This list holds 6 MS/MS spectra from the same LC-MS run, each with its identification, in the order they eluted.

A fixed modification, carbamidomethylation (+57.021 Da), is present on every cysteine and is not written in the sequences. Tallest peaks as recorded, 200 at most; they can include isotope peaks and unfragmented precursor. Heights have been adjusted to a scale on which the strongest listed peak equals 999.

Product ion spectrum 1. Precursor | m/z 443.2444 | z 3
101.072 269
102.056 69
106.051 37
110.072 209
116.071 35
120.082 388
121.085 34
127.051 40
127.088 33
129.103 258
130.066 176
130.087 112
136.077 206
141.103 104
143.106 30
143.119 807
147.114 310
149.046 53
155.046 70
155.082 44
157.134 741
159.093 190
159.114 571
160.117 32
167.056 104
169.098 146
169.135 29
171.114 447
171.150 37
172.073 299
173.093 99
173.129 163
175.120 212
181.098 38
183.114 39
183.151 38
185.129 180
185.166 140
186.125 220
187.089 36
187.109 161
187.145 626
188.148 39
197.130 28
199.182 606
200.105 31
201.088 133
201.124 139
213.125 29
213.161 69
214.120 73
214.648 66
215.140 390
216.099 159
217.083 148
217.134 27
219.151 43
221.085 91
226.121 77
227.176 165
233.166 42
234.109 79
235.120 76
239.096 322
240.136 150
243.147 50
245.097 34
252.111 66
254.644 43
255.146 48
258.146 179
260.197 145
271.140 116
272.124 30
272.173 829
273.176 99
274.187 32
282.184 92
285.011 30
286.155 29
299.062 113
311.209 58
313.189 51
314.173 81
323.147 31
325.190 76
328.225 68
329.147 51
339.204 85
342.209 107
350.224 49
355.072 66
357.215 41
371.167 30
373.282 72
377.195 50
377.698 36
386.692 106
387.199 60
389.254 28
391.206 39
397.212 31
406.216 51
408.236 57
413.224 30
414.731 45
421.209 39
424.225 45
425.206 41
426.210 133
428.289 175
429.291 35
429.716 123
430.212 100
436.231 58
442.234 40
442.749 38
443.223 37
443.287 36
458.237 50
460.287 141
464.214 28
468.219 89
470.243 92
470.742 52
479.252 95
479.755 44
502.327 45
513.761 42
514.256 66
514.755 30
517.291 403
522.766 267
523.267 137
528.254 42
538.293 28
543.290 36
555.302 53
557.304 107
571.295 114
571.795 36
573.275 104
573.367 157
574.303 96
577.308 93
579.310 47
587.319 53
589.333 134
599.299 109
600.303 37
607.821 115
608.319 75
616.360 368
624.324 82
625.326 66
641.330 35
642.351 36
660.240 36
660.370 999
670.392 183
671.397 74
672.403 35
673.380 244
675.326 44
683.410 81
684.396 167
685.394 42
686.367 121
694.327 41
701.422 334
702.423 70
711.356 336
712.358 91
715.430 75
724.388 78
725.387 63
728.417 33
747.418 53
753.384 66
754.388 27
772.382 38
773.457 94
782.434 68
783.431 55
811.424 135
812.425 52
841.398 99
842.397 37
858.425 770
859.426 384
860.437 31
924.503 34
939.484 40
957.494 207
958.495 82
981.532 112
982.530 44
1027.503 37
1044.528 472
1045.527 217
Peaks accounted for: a2 = 143.119, y7 = 858.425, y9 = 1044.528, b2 = 171.114, immonium F = 120.082, y7 M+1 = 859.426, y6 = 711.356, immonium Q = 101.072, y9^2 = 522.766, y9 M+1 = 1045.527, immonium H = 110.072, y8 = 957.494, internal GIS = 258.146, y2-H2O = 216.099, internal GIS-H2O = 240.136, y2-NH3 = 217.083, y9^2 M+1 = 523.267, y7^2 = 429.716, y11^2 = 607.821, y7-NH3 = 841.398, y8^2 = 479.252, y8-H2O^2 = 470.243, y6 M+1 = 712.358, y4 = 468.219, y8 M+1 = 958.495, y5 = 624.324, y2 = 234.109, y11^2 M+1 = 608.319, y9-NH3^2 = 514.256, y5 M+1 = 625.326, y8-H2O^2 M+1 = 470.742, y10^2 = 579.310, y8^2 M+1 = 479.755, y9-H2O^2 = 513.761, internal GISV = 357.215, y6-NH3 = 694.327, y8-H2O = 939.484, internal SVFS = 421.209, y1 = 106.051, y9-NH3 = 1027.503, y7-NH3 M+1 = 842.397, immonium F M+1 = 121.085, y7 M+2 = 860.437, y9-NH3^2 M+1 = 514.755, y3 = 371.167
Peptide candidates:
* LGISVFSRPHQS	0.99
Precursor error: +5.2 ppm | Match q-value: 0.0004
Looks chimeric with: AIQAELLK, charge 2, m/z 443.28; its peaks: y1 = 147.114, b2 = 185.129, y2 = 260.197, b3 = 313.189, y3 = 373.282, y4 = 502.327, y5 = 573.367, y6 = 701.422

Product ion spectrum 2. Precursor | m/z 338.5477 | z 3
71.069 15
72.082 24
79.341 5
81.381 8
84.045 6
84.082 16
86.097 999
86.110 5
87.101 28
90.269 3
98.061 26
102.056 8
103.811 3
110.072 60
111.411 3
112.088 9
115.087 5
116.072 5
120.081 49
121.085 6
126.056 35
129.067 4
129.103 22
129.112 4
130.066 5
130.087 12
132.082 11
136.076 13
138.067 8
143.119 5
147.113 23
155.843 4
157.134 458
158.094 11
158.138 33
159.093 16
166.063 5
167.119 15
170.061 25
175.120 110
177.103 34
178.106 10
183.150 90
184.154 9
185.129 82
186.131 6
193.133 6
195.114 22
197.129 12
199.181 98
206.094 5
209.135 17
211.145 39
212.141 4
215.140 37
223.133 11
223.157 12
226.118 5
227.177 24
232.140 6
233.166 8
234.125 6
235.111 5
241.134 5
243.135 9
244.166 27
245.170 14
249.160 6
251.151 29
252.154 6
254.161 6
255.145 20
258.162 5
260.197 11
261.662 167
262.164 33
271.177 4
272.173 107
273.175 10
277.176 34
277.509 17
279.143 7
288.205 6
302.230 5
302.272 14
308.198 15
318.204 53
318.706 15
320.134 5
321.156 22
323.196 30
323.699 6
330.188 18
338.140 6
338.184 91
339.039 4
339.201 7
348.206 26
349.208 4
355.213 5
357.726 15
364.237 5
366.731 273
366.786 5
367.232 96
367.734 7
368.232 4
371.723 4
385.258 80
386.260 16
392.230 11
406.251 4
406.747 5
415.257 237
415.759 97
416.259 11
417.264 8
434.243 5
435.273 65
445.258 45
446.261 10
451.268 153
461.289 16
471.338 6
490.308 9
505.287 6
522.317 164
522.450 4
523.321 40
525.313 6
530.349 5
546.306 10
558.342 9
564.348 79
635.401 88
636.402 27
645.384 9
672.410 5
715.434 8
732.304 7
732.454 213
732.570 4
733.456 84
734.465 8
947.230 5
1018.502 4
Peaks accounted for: immonium L/I = 86.097, a2 = 157.134, y6^2 = 366.731, y7^2 = 415.257, y6 = 732.454, y4^2 = 261.662, y4 = 522.317, y1 = 175.120, y2 = 272.173, y7^2 M+1 = 415.759, y6^2 M+1 = 367.232, internal LP-CO = 183.150, y5 = 635.401, y6 M+1 = 733.456, b2 = 185.129, y3 = 385.258, immonium H = 110.072, y5^2 = 318.204, internal PPLH = 445.258, y4 M+1 = 523.321, internal LP = 211.145, y7^3 = 277.176, a2 M+1 = 158.138, y4^2 M+1 = 262.164, internal LH = 251.151, immonium L/I M+1 = 87.101, y5 M+1 = 636.402, internal PLH = 348.206, internal PP = 195.114, y2-NH3 = 255.145, y7^3 M+1 = 277.509, internal PLHL = 461.289, y3 M+1 = 386.260, internal LPP = 308.198, b2-H2O = 167.119, y5^2 M+1 = 318.706, internal LH-CO = 223.157, y1-NH3 = 158.094, y7^2 M+2 = 416.259, y2 M+1 = 273.175, internal PPLH M+1 = 446.261, internal PPLHL = 558.342, immonium R-NH3 = 112.088, internal LP-CO M+1 = 184.154, y6 M+2 = 734.465, y6-NH3 = 715.434, y6^2 M+2 = 367.734, y3^2 = 193.133, y4-NH3 = 505.287, internal LH M+1 = 252.154, b2 M+1 = 186.131, y2-H2O = 254.161, internal LHL = 364.237, y7-NH3^2 = 406.747, internal PLH M+1 = 349.208, y6^2 M+3 = 368.232
Peptide candidates:
* ALPPLHLPR	0.99
Precursor error: +3.0 ppm | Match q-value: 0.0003

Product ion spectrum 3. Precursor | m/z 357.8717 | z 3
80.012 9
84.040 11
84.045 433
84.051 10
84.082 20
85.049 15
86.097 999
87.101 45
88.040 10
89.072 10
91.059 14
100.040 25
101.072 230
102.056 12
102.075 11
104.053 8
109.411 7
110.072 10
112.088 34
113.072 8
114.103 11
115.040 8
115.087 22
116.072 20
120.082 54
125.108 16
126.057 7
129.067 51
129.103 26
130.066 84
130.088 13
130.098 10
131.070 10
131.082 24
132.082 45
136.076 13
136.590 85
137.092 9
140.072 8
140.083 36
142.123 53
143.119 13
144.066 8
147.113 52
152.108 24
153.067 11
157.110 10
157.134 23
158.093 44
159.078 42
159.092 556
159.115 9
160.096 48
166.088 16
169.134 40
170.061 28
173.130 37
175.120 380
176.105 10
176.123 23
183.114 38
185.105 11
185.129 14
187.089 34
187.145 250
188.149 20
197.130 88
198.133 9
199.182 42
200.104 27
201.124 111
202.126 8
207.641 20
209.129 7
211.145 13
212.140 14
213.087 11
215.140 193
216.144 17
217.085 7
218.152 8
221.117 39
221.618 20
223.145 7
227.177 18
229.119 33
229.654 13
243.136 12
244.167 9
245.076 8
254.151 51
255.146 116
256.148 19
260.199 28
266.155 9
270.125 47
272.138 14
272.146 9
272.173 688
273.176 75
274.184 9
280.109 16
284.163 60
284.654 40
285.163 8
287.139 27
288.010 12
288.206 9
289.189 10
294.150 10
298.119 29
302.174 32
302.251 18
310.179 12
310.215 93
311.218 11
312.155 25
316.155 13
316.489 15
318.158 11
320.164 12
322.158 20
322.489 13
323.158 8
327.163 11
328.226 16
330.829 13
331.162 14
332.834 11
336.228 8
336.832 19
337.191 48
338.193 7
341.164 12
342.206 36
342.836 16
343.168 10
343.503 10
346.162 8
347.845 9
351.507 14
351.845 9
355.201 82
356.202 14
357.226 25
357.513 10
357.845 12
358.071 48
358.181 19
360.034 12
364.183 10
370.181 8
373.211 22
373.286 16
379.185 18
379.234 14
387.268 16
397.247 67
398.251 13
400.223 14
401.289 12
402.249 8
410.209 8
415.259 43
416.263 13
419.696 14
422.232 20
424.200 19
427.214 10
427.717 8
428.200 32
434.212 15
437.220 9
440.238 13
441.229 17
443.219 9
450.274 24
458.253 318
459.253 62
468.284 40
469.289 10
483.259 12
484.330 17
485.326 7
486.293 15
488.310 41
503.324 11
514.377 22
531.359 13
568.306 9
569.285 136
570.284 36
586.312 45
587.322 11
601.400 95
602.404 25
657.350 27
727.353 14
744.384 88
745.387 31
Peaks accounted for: immonium L/I = 86.097, y2 = 272.173, immonium W = 159.092, immonium Q-NH3 = 84.045, y1 = 175.120, y3 = 458.253, a2 = 187.145, immonium Q = 101.072, b2 = 215.140, y4-NH3 = 569.285, y2-NH3 = 255.146, internal LS = 201.124, b3-H2O = 310.215, b2-H2O = 197.130, y6 = 744.384, y2^2 = 136.590, y2 M+1 = 273.176, b4-H2O = 397.247, y3 M+1 = 459.253, internal TLS-H2O = 284.163, immonium W M+1 = 160.096, immonium L/I M+1 = 87.101, y4 = 586.312, y1-NH3 = 158.093, b4 = 415.259, internal SA = 159.078, b5-H2O = 468.284, y3-NH3^2 = 221.117, internal LS-H2O = 183.114, internal LS-CO = 173.130, y4-NH3 M+1 = 570.284, immonium R-NH3 = 112.088, internal TLS = 302.174, y6 M+1 = 745.387, y5 = 657.350, internal SAQ = 287.139, internal AQ = 200.104, internal SA-CO = 131.082, y1 M+1 = 176.123, internal TLSA = 373.211, a2 M+1 = 188.149, y3-NH3^2 M+1 = 221.618, y2-NH3 M+1 = 256.148, b2 M+1 = 216.144, y3-NH3 = 441.229, b3 = 328.226, immonium Q-NH3 M+1 = 85.049, b5 = 486.293, internal LSAQ = 400.223, y6-NH3 = 727.353, b4-H2O M+1 = 398.251, b4 M+1 = 416.263, b3-H2O M+1 = 311.218, immonium Q M+1 = 102.075, b5-H2O M+1 = 469.289, y1-H2O = 157.110, y6-NH3^2 = 364.183, y4-H2O = 568.306, b2-H2O M+1 = 198.133, y2^2 M+1 = 137.092, internal LS M+1 = 202.126, internal TLS-H2O M+1 = 285.163
Peptide candidates:
* LTLSAQWPR	0.99
Precursor error: +5.6 ppm | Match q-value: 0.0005

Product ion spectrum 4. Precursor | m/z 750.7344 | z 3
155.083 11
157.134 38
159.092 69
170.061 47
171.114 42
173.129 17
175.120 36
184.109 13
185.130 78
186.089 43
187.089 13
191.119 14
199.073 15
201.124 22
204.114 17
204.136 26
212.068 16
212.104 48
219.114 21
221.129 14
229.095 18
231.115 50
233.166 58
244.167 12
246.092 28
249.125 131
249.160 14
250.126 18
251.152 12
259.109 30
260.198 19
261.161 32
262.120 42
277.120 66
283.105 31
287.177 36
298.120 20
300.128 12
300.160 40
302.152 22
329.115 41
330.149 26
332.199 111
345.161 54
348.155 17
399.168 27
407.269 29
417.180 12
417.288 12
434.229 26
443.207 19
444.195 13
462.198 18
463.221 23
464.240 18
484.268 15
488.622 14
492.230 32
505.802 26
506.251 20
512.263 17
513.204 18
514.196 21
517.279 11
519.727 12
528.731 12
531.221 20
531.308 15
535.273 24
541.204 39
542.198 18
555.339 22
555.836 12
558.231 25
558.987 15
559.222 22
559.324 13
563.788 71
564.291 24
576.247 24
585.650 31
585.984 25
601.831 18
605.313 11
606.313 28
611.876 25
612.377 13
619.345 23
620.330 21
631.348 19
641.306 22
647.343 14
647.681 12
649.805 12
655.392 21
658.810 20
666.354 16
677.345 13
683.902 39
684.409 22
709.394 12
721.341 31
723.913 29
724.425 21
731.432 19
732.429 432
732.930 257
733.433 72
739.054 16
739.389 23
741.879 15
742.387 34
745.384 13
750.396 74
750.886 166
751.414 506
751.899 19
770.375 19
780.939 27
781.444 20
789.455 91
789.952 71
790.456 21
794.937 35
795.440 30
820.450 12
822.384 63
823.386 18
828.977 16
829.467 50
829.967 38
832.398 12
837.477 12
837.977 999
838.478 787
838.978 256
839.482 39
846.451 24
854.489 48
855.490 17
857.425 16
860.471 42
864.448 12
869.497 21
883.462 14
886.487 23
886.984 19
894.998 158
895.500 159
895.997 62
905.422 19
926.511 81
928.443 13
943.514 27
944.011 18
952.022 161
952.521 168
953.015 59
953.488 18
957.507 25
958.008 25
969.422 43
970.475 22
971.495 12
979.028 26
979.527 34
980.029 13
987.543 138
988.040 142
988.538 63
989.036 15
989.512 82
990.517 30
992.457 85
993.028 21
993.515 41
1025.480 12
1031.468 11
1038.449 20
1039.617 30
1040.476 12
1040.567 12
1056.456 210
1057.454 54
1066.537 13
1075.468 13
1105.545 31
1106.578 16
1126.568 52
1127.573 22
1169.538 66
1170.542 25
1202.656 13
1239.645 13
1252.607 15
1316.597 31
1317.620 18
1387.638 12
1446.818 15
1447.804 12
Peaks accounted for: y16^2 = 837.977, y16^2 M+1 = 838.478, y14^2 = 732.429, y14^2 M+1 = 732.930, y16^2 M+2 = 838.978, y18^2 M+1 = 952.521, y18^2 = 952.022, y17^2 M+1 = 895.500, y17^2 = 894.998, y19^2 M+1 = 988.040, y19^2 = 987.543, a2 = 249.125, y15^2 = 789.455, y14^2 M+2 = 733.433, y15^2 M+1 = 789.952, b2 = 277.120, y19^2 M+2 = 988.538, y17^2 M+2 = 895.997, y18^2 M+2 = 953.015, y16-NH3^2 = 829.467, y8 = 854.489, internal NP = 212.104, internal AN = 186.089, internal LG = 171.114, y16^2 M+3 = 839.482, y13^2 = 683.902, y16-NH3^2 M+1 = 829.967, y1 = 175.120, y19-NH3^2 M+1 = 979.527, b2-H2O = 259.109, y14-NH3^2 = 723.913, y18-NH3^2 = 943.514, y15-NH3^2 = 780.939, y19-NH3^2 = 979.028, b3-H2O = 330.149, y9^2 = 505.802, y11^2 = 611.876, b5-H2O = 558.231, b5 = 576.247, y17-NH3^2 = 886.487, b5-NH3 = 559.222, internal SL = 201.124, y13^2 M+1 = 684.409, y10^2 = 555.339, y12^2 = 655.392, y15^2 M+2 = 790.456, internal FA = 219.114, y15-NH3^2 M+1 = 781.444, y17-NH3^2 M+1 = 886.984, y18-NH3^2 M+1 = 944.011, internal NN = 229.095, a2 M+1 = 250.126, b4 = 462.198, b3 = 348.155, y8 M+1 = 855.490, internal SL-CO = 173.129, y16-H2O^2 = 828.977, y19^2 M+3 = 989.036, y14-NH3 = 1446.818, internal FA-CO = 191.119, b4-H2O = 444.195, internal NP-CO = 184.109, y19-NH3^2 M+2 = 980.029, y11^2 M+1 = 612.377, y10^2 M+1 = 555.836, internal PG = 155.083
Peptide candidates:
* EFANNPNPGSLVRPINQLGGR	0.99
Precursor error: +6.6 ppm | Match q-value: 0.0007
Looks chimeric with: IAFLSM[+15.9949]TDATTEGK, charge 2, m/z 750.87; its peaks: b2 = 185.130, y2 = 204.136, b3 = 332.199, y4 = 434.229, y5 = 535.273, y6 = 606.313, y7 = 721.341, y8 = 822.384, y9 = 969.422, y10 = 1056.456, y11 = 1169.538

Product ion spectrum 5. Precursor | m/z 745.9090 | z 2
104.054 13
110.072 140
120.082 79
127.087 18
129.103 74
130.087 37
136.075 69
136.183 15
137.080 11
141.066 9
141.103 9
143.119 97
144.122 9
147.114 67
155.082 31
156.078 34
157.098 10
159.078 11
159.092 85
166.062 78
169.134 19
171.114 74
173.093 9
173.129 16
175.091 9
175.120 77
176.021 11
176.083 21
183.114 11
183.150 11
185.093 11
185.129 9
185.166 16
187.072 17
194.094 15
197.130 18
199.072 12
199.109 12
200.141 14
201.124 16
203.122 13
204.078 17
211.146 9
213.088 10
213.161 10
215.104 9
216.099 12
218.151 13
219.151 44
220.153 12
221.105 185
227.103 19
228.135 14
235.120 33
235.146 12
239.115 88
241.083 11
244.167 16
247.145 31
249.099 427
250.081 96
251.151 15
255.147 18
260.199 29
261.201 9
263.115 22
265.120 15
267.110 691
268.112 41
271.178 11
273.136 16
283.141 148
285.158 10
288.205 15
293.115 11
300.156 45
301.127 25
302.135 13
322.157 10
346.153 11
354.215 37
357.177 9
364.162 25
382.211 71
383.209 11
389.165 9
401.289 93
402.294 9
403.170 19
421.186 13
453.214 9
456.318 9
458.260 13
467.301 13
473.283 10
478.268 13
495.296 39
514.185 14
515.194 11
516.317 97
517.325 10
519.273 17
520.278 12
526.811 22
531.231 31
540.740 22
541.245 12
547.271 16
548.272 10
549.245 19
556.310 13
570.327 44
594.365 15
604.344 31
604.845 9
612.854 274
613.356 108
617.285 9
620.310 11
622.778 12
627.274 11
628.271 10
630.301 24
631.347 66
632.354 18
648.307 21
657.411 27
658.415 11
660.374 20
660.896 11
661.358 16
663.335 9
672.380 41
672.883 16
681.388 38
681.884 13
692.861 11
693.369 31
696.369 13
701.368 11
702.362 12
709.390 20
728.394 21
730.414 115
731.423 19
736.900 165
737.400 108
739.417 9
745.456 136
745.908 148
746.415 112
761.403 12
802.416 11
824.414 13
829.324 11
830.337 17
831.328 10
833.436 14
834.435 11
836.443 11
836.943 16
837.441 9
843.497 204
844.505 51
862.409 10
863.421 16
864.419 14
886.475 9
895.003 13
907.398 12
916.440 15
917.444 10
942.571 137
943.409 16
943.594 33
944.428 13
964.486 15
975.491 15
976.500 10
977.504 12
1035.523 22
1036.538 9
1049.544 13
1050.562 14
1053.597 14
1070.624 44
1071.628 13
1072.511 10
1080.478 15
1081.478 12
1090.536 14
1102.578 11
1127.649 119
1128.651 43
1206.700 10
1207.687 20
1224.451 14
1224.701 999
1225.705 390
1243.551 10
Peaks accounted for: y11 = 1224.701, b2 = 267.110, b2-H2O = 249.099, y11 M+1 = 1225.705, y11^2 = 612.854, y7 = 843.497, precursor-H2O^2 = 736.900, precursor^2 = 745.908, internal PGQ = 283.141, immonium H = 110.072, y8 = 942.571, y10 = 1127.649, y6 = 730.414, precursor^2 M+1 = 746.415, precursor-H2O^2 M+1 = 737.400, y11^2 M+1 = 613.356, y4 = 516.317, y3 = 401.289, a2 = 239.115, y1 = 175.120, internal PGQV = 382.211, y5 = 631.347, y7 M+1 = 844.505, y9 = 1070.624, y10 M+1 = 1128.651, y12-H2O^2 = 672.380, b2 M+1 = 268.112, internal PGQVL = 495.296, y12^2 = 681.388, internal HP = 235.120, b5-H2O = 531.231, internal PG = 155.082, y11-NH3^2 = 604.344, b3 = 364.162, b6-H2O = 630.301, y9-H2O^2 = 526.811, b6 = 648.307, b4-H2O = 403.170, y6 M+1 = 731.423, b5 = 549.245, y5 M+1 = 632.354, internal PG-CO = 127.087, y12-H2O^2 M+1 = 672.883, internal VL-CO = 185.166, internal PGQVLV = 594.365, y2 = 288.205, b9 = 975.491, internal QV = 228.135, internal QV-CO = 200.141, y9-NH3 = 1053.597, b4 = 421.186, y9 M+1 = 1071.628, y12^2 M+1 = 681.884, b7 = 761.403, y2-NH3 = 271.178, b3-H2O = 346.153, y4 M+1 = 517.325, internal GQV = 285.158, y11-H2O = 1206.700, b9 M+1 = 976.500, b10-H2O = 1072.511, internal VL = 213.161, y3 M+1 = 402.294, y11-NH3^2 M+1 = 604.845, internal VD = 215.104
Peptide candidates:
* EHPGQVLVDDILR	0.99
Precursor error: +9.8 ppm | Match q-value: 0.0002

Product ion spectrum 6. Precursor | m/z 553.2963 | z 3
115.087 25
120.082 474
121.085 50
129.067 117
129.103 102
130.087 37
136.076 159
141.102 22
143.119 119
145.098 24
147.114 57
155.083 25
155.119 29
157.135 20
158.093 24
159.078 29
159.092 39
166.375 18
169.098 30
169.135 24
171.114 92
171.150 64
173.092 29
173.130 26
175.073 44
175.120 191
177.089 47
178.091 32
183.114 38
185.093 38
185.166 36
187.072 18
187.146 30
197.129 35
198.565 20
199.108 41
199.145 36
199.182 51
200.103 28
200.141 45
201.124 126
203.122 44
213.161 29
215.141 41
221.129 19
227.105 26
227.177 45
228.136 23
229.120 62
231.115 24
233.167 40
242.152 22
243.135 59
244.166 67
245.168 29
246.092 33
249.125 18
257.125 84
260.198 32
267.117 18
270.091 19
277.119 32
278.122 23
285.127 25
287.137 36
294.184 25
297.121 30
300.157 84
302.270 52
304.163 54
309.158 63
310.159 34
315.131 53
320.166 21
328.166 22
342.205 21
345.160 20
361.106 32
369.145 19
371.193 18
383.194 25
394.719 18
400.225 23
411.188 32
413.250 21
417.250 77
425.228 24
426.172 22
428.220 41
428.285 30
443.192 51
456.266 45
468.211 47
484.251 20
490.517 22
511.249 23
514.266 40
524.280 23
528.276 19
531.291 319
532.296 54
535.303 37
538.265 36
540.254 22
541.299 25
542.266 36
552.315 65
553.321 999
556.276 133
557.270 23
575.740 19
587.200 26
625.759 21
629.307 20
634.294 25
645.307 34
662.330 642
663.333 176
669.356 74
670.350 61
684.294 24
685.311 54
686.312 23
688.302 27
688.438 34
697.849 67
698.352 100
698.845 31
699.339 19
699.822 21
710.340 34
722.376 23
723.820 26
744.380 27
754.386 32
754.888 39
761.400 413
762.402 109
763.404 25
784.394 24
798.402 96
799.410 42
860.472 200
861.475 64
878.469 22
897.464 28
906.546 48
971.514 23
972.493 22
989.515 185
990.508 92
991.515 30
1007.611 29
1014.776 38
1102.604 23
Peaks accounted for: y5 = 662.330, y6 = 761.400, y4 = 531.291, y7 = 860.472, y1 = 175.120, y8 = 989.515, y5 M+1 = 663.333, b6 = 556.276, internal DL-CO = 201.124, b2 = 129.067, y6 M+1 = 762.402, b8 = 798.402, b3 = 257.125, internal ADL = 300.157, y3 = 417.250, b7 = 669.356, internal VV-CO = 171.150, y7 M+1 = 861.475, internal DL = 229.120, internal IE = 243.135, y4 M+1 = 532.296, y2 = 304.163, internal QAD = 315.131, b5 = 443.192, internal LI-CO = 199.182, internal NI-CO = 200.141, internal LI = 227.177, internal VM-CO = 203.122, b8 M+1 = 799.410, internal IE-CO = 215.141, y4-NH3 = 514.266, internal VV = 199.145, y2-NH3 = 287.137, b6-H2O = 538.265, y5-NH3 = 645.307, internal MN = 246.092, internal AD-CO = 159.078, b9 = 897.464, internal AQ = 200.103, y6-NH3 = 744.380, y6 M+2 = 763.404, y1-NH3 = 158.093, internal VM = 231.115, internal NI = 228.136, y9 = 1102.604, y3-NH3 = 400.225, y8-H2O = 971.514, y8-NH3 = 972.493, b4 = 328.166, b5-NH3 = 426.172, internal DLI = 342.205, internal VMN = 345.160, a6 = 528.276, internal AD = 187.072
Peptide candidates:
* GAQADLIEVVMNIER	0.99
Precursor error: +10.0 ppm | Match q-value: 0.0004

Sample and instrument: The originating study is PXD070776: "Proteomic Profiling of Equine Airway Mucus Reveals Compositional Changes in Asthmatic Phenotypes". The origin of the sample is Equus caballus. The study asks how the protein composition of airway mucus changes in equine asthma. Mucus was isolated from bronchoalveolar lavage fluid of healthy horses and of horses with mild to moderate or severe asthma, mostly in technical triplicate, and quantified by label-free proteomics. The sample: material: airway mucus from bronchoalveolar lavage fluid; extract: Alcian Blue precipitated mucus pellet, FASP tryptic digest. Digested with trypsin. Peptides were fragmented with HCD and the spectra were recorded on Q Exactive HF.